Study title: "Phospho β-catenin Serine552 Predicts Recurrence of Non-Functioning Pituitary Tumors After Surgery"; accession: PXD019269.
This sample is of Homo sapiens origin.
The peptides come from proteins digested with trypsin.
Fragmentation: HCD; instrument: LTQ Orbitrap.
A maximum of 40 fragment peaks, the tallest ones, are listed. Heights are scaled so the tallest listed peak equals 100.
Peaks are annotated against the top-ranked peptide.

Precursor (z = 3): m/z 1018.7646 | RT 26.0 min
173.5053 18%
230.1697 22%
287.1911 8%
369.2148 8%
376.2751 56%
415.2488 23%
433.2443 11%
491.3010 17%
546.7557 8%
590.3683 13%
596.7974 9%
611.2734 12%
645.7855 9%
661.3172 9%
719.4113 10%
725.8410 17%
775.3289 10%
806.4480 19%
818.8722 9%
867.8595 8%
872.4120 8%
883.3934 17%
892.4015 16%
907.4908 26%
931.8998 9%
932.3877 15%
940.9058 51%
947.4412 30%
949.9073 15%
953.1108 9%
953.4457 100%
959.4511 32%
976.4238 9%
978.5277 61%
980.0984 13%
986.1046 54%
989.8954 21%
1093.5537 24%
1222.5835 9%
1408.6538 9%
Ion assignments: 978.5277 y7, 376.2751 y1, 986.1046 prec-H3PO4^3, 907.4908 y6, 1093.5537 y8, 415.2488 b2, 230.1697 whole tag, 989.8954 b15-H3PO4^2, 806.4480 y5, 491.3010 y2, 932.3877 b14-H3PO4^2, 590.3683 y3, 611.2734 b8^2, 433.2443 b6-H3PO4^2, 719.4113 y4, 645.7855 b9-H3PO4^2, 1408.6538 y11, 546.7557 b7^2, 867.8595 b13-H3PO4^2, 287.1911 b1, 369.2148 b5-H3PO4^2
Peptide: [+229.1629]-GQPRS[+79.9663]QEES[+79.9663]EEGEEDATSEVDK[+229.1629]
Estimated confidence: very high
Modifications: a TMT 6/10/11-plex tag on the N-terminus, phosphorylation on S5, phosphorylation on S9 and a TMT 6/10/11-plex tag on K22 | Theoretical neutral mass: 3053.2793 Da | Precursor mass error: -2.4 ppm | Explained intensity: 53% | Backbone bonds with an ion: 13 of 21 | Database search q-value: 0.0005 | Organism: Homo sapiens | Neutral mass: 3053.272 Da